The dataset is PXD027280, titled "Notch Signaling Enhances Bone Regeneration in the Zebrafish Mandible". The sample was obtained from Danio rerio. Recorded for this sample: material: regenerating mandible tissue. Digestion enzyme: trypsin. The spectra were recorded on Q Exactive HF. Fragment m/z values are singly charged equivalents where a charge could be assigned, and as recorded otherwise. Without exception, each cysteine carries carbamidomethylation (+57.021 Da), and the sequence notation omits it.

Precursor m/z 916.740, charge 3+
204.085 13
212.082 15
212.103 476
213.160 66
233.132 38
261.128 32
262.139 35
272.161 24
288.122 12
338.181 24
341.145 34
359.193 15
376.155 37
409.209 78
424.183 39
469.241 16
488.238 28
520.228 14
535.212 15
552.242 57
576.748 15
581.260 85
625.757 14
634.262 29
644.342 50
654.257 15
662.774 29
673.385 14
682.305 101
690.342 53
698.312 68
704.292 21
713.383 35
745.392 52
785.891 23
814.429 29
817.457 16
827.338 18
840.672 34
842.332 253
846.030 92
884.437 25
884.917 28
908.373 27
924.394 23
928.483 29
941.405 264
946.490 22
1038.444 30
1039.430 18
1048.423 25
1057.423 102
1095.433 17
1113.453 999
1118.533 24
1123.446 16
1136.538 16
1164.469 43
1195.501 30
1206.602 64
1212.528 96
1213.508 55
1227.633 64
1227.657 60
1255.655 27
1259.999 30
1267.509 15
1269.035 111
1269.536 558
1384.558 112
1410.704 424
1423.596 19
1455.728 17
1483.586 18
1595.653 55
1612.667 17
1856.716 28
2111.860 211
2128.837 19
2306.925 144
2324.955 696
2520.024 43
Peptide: LVPNPDQKDENNDGVGDVCTGDFDK
ID confidence: firm
Modifications: only the fixed ones | Chemical formula: C113H174N32O46S | Intensity explained: 65% | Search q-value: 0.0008 | Species: Danio rerio | Order taken from the database: L1-V2, P3-N4, P5-K8, D9-E10, G16-D17, G21-D22, D24-K25
What each peak is: 262.14 y2, 409.21 y3, 581.26 y5, 682.31 y6, 842.33 y7, 941.41 y8, 1113.45 y10, 1212.53 y11, 1269.54 y12, 1384.56 y13, 1612.67 y15, 1856.72 y17, 2324.96 y21, 213.16 b2, 1136.54 b10, 924.39 y8-NH3, 1095.43 y10-H2O, 1195.50 y11-NH3, 1595.65 y15-NH3, 1048.42 y19-NH3^2, 2306.93 y21-H2O, 1260.00 y23-NH3^2, 1118.53 b10-H2O, 212.10 internal-PN, 341.15 internal-PDQ, 424.18 internal-PNPD, 469.24 internal-PDQK, 552.24 internal-PNPDQ